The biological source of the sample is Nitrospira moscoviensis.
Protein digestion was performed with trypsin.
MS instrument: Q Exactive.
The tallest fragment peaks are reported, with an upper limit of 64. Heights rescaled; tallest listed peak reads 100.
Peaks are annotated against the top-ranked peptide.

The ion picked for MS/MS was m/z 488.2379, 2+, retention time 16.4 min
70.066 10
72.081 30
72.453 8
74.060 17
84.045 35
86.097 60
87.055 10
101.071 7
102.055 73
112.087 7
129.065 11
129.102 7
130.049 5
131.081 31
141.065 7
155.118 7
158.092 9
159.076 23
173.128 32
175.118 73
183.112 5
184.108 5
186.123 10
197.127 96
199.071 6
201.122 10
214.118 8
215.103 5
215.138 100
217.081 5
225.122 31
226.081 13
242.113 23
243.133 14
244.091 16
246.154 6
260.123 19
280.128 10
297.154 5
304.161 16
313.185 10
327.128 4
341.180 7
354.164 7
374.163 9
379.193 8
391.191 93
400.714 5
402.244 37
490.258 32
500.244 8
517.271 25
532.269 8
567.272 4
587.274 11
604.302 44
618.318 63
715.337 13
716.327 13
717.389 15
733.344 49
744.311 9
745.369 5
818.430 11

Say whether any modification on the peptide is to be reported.
No modification to report.

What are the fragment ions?
175.118 [y1 +R], 304.161 [y2 +E], 391.191 [y3 +S], 490.258 [y4 +V], 604.302 [y5 +N], 733.344 [y6 +E], 243.133 [b2 +EL], 158.092 [y1-NH3], 374.163 [y3-NH3], 587.274 [y5-NH3], 715.337 [y6-H2O], 225.122 [b2-H2O], 354.164 [b3-H2O], 567.272 [b5-H2O], 102.055 [a1], 215.138 [a2], 186.123 [int. NV-CO], 199.071 [int. SE-H2O], 214.118 [int. NV], 217.081 [int. SE], 226.081 [int. EN-H2O], 244.091 [int. EN], 72.081 [imm(V)], 84.045 [imm(E-H2O)], 86.097 [imm(L/I)], 87.055 [imm(N)], 112.087 [imm(R-NH3)]

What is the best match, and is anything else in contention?
1) ELENVSER [0.99]

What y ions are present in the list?
y1, y2, y3, y4, y5 and y6.

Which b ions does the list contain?
b2.

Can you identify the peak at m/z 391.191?
Peak m/z 391.191 -> y3: the last 3 residues (SER), charge 1+.

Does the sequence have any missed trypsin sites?
None were missed.